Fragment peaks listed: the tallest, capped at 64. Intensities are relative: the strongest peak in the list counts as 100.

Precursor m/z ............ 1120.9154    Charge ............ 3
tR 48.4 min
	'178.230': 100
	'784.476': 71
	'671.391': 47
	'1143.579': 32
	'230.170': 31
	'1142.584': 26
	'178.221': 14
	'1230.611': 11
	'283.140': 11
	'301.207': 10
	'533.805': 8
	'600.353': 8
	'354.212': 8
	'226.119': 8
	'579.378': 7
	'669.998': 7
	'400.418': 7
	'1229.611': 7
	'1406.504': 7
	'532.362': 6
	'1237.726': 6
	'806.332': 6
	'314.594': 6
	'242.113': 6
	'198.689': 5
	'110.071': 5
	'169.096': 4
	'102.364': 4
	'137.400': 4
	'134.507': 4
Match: [TMT6plex]-APTTALPQGVVM[Oxidation]AASPGSLHSPQQLAEEATR 0.60; something unlisted 0.40
Neutral mass: 3359.724 Da
Peak assignments:
H immonium	110.071
tag ion	230.170
SPG internal	242.113
PQG internal	283.140
b1	301.207
b4	600.353
b5	671.391
b6	784.476
y10	1142.584
y10 isotope	1143.579
y11	1229.611

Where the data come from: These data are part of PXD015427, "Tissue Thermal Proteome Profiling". The origin of the sample is Rattus norvegicus. Proteins were cut into peptides with trypsin. Instrument: Q Exactive (fragmentation by HCD).